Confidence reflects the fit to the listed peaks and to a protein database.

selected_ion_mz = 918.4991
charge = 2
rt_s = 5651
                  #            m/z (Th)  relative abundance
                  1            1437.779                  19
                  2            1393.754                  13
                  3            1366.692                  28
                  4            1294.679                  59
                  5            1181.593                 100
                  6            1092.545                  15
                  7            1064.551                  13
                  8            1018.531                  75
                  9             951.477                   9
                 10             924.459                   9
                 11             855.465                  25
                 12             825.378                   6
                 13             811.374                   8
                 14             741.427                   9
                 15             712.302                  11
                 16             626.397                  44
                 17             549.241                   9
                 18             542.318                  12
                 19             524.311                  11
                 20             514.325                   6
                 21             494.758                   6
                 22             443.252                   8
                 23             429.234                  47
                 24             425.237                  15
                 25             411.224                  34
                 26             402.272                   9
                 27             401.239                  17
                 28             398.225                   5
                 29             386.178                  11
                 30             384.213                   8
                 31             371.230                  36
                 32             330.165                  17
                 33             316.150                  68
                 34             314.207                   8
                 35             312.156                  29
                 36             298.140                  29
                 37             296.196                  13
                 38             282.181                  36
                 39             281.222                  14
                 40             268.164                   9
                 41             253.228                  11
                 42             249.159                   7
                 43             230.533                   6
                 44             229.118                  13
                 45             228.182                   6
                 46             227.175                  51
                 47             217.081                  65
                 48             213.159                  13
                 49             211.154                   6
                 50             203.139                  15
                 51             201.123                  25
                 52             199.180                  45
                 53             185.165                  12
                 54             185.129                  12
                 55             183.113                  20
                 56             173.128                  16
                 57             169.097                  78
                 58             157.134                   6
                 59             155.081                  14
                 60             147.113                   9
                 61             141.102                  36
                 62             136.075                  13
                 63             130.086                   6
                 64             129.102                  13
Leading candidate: ILSEVIYYNDRVPALA (confidence 99%)
Chemical formula: C85H134N20O25 | Theoretical neutral mass: 1834.9829 Da | Intensity explained: 81% | Bond coverage: 12 of 15 | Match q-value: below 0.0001 | Precursor neutral mass: 1834.984 Da | Order taken from the database: P13-A14, L15-A16
Explained peaks: 136.075 = Imm-Y; 141.102 = int(PA-28); 169.097 = int(PA); 173.128 = int(LS-28); 183.113 = int(LS-18); 185.129 = y2-18; 185.165 = int(VI-28); 199.180 = a2; 201.123 = int(LS); 203.139 = y2; 213.159 = int(VI); 217.081 = int(SE); 227.175 = b2; 229.118 = int(EV); 268.164 = int(VPA); 282.181 = int(PAL); 296.196 = b3-18; 298.140 = int(SEV-18); 312.156 = int(LSE-18); 314.207 = b3; 316.150 = int(SEV); 330.165 = int(LSE); 371.230 = y4; 386.178 = int(NDR); 425.237 = b4-18; 429.234 = int(LSEV); 443.252 = b4; 514.325 = a5; 524.311 = b5-18; 542.318 = b5; 549.241 = int(YNDR); 626.397 = y6; 741.427 = y7; 855.465 = y8; 1018.531 = y9; 1181.593 = y10; 1294.679 = y11; 1366.692 = b11; 1393.754 = y12

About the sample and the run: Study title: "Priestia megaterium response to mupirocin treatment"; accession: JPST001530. This one is from Priestia megaterium NBRC 15308 = ATCC 14581. Sample conditions: strain: NBRC 15308 (ATCC 14581). Digestion enzyme: trypsin. The peptides were measured on Q Exactive.